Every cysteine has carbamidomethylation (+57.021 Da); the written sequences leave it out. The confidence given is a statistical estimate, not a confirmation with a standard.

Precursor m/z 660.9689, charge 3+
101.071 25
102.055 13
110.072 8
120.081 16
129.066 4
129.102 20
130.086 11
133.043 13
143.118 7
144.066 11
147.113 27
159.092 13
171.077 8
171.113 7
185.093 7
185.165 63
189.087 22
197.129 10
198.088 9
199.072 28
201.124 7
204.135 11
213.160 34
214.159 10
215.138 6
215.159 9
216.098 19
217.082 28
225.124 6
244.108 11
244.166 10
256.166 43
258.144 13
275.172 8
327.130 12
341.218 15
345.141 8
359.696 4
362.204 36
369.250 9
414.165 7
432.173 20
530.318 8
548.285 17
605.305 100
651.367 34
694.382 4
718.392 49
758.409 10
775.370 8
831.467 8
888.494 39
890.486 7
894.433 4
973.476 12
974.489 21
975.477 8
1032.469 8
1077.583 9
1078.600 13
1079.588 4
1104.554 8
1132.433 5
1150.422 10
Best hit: DTQSPSTCSEGLLGWSQK
Chance of being right: 99%
Next best: none in contention
Calculated monoisotopic mass: 1979.8895 Da | Share of listed intensity explained: 59% | Protein match: 182 kDa tankyrase-1-binding protein (TNKS1BP1, Q9C0C2) | Species: Homo sapiens | Neutral mass: 1979.885 Da | Residues the ladder does not order: D1-T2, P5-E10
Marked peaks:
ion	m/z
y1 +K	147.11
y2 +Q	275.17
y3 +S	362.20
y4 +W	548.29
y5 +G	605.31
y6 +L	718.39
y6++	359.70
y7 +L	831.47
y8 +G	888.49
y14++	775.37
b2 +DT	217.08
b3 +Q	345.14
b4 +S	432.17
b11	1150.42
y1-H2O	129.10
y1-NH3	130.09
y2-NH3	258.14
b2-H2O	199.07
b3-H2O	327.13
b4-H2O	414.17
a2	189.09
internal-GL-CO	143.12
internal-GL	171.11
internal-SP	185.09
internal-QS-H2O	198.09
internal-QS	216.10
internal-GW	244.11
internal-GLLG	341.22
immonium Q	101.07
immonium E	102.06
immonium C(cam)	133.04
immonium W	159.09

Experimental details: Species: Homo sapiens. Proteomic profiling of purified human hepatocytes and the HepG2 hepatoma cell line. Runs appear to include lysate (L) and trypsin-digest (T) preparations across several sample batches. The sample: method: Q Exactive, LC-MS/MS. Peptides were produced with trypsin as the protease. Fragmentation: HCD.